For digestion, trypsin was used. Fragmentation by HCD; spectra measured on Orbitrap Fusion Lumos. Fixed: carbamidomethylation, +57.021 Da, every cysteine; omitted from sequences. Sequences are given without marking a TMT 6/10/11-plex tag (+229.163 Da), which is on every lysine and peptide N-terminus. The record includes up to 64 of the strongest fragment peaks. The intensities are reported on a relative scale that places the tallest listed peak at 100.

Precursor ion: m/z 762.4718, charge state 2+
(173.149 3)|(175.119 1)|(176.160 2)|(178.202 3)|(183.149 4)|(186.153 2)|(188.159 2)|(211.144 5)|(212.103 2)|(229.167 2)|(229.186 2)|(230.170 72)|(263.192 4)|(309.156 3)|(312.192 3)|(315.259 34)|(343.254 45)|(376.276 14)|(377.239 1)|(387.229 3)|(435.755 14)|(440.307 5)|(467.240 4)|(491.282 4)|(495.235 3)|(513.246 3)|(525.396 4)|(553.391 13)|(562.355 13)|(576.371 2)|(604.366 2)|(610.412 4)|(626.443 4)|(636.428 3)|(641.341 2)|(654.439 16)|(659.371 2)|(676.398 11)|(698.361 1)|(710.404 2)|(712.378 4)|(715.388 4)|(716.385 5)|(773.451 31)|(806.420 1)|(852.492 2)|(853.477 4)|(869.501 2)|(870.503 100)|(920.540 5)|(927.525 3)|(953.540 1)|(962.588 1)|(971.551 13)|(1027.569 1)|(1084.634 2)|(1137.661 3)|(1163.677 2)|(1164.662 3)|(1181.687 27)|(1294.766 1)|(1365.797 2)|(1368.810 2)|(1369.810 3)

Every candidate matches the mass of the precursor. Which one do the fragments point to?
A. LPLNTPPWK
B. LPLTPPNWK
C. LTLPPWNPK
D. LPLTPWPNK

LPLTPPNWK, choice B. b and y ions matched to peaks: 9 for A, 15 for B, 8 for C and 12 for D.

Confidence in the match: 0.99
Assigned peaks:
* 183.149 = internal-PL-CO
* 211.144 = internal-PL
* 212.103 = internal-PN
* 230.170 = cleaved tag
* 309.156 = internal-PPN
* 312.192 = internal-PLT
* 315.259 = a1
* 343.254 = b1
* 376.276 = y1
* 387.229 = y4²⁺
* 435.755 = y5²⁺
* 440.307 = b2
* 495.235 = internal-PPNW
* 525.396 = a3
* 553.391 = b3
* 562.355 = y2
* 626.443 = a4
* 636.428 = b4-H2O
* 654.439 = b4
* 659.371 = y3-NH3
* 676.398 = y3
* 773.451 = y4
* 853.477 = y5-NH3
* 870.503 = y5
* 953.540 = y6-H2O
* 962.588 = b7
* 971.551 = y6
* 1084.634 = y7
* 1163.677 = y8-H2O
* 1164.662 = y8-NH3
* 1181.687 = y8